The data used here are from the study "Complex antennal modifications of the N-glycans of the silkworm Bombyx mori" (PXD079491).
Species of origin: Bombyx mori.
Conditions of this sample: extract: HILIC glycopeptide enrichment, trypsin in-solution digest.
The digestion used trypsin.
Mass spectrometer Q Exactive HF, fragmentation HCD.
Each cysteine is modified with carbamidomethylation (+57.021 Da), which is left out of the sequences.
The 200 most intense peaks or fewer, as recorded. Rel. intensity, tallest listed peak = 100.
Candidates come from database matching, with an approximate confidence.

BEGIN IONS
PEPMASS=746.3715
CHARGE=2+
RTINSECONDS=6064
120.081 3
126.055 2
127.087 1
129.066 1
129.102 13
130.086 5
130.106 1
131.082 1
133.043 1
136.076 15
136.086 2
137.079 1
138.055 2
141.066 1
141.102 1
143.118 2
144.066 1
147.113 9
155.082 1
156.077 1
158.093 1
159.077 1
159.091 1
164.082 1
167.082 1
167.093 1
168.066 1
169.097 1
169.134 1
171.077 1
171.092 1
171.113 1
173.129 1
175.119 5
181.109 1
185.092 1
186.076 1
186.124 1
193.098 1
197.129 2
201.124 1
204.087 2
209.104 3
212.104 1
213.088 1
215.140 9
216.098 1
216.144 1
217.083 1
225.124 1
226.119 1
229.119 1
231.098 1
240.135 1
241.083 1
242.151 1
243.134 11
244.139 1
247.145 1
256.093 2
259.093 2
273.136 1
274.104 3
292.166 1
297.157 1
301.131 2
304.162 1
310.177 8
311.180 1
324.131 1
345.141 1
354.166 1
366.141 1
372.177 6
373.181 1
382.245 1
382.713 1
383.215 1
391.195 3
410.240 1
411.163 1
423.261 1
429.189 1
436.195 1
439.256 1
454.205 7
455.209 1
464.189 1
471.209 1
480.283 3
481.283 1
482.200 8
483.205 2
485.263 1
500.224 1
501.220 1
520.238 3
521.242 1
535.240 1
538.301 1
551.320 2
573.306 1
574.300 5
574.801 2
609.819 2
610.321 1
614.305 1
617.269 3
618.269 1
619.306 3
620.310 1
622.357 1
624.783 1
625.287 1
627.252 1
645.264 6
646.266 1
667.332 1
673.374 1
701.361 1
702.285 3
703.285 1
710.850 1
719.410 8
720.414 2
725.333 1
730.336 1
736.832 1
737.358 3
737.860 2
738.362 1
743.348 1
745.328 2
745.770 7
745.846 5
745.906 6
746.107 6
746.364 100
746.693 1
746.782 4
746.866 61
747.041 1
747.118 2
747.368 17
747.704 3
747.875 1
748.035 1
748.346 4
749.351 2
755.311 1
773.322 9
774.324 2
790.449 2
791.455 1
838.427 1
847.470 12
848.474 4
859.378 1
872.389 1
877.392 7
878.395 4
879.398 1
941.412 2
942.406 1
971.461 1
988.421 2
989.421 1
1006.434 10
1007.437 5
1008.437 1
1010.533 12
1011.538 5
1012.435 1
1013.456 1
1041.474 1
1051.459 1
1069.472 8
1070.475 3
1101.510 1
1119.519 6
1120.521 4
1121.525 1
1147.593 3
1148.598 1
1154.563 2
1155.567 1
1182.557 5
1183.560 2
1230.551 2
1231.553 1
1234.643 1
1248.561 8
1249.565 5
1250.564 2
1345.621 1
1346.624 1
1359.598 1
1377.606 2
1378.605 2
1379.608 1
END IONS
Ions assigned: 147.113 y1 | 310.177 y2 | 423.261 y3 | 480.283 y4 | 551.320 y5 | 622.357 y6 | 719.410 y7 | 790.449 y8 | 847.470 y9 | 1010.533 y10 | 1147.593 y11 | 574.300 y11^2 | 609.819 y12^2 | 667.332 y13^2 | 710.850 y14^2 | 159.077 b2 | 274.104 b3 | 345.141 b4 | 482.200 b5 | 645.264 b6 | 702.285 b7 | 773.322 b8 | 941.412 b10 | 471.209 b10^2 | 1069.472 b12 | 535.240 b12^2 | 1182.557 b13 | 1345.621 b14 | 129.102 y1-H2O | 130.086 y1-NH3 | 292.166 y2-H2O | 141.066 b2-H2O | 256.093 b3-H2O | 464.189 b5-H2O | 627.252 b6-H2O | 755.311 b8-H2O | 1051.459 b12-H2O | 131.082 a2 | 454.205 a5 | 617.269 a6 | 745.328 a8 | 1041.474 a12 | 1154.563 a13 | 737.358 p-H2O^2 | 746.364 p^2 | 129.066 internal GA | 141.102 internal AP-CO | 143.118 internal GL-CO | 169.097 internal AP | 171.113 internal GL | 181.109 internal AH-CO | 209.104 internal AH | 226.119 internal GAP | 240.135 internal APA | 242.151 internal AGL | 273.136 internal HY-CO | 297.157 internal GAPA | 301.131 internal HY | 324.131 internal DAH | 410.240 internal PAAGL | 411.163 internal SDAH | 429.189 internal AHYG | 573.306 internal PAAGLY | 136.076 immonium Y | 130.106 y1-H2O iso1 | 137.079 immonium Y iso1 | 311.180 y2 iso1 | 455.209 a5 iso1 | 481.283 y4 iso1 | 483.205 b5 iso1 | 574.801 y11^2 iso1 | 610.321 y12^2 iso1 | 618.269 a6 iso1 | 646.266 b6 iso1 | 703.285 b7 iso1 | 720.414 y7 iso1 | 737.860 p-H2O^2 iso1 | 738.362 p-H2O^2 iso2 | 746.866 p^2 iso1 | 747.368 p^2 iso2 | 747.875 p^2 iso3 | 774.324 b8 iso1 | 791.455 y8 iso1 | 848.474 y9 iso1 | 1011.538 y10 iso1 | 1070.475 b12 iso1 | 1148.598 y11 iso1 | 1155.567 a13 iso1 | 1183.560 b13 iso1 | 1346.624 b14 iso1
Leading candidate: ASDAHYGAPAAGLYK, 99%
Monoisotopic mass: 1490.7154 Da
Explained intensity: 66%
Protein match: Putative cuticle protein (BmorCPH30, C0H6I7)